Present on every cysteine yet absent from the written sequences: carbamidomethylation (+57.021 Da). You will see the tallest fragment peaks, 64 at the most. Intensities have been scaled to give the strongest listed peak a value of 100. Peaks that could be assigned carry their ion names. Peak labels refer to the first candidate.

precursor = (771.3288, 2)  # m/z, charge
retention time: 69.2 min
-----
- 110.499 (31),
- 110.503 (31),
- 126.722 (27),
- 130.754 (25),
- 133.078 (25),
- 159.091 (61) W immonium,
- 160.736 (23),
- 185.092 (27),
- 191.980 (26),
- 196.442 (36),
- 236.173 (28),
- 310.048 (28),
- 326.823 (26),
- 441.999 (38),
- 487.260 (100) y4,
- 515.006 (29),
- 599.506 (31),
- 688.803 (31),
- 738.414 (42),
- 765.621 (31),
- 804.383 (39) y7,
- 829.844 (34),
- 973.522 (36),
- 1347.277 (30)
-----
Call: MPWCYTTDPNTR
Match confidence: uncertain
Close rivals: none found
Neutral mass: 1540.643 Da

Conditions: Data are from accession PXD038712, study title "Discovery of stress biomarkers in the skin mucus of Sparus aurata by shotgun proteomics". Species of origin: Sparus aurata. Experimental condition: material: skin mucus; treatment: hypoxia. Digestion of the proteins employed trypsin. The measurements were made on Q Exactive.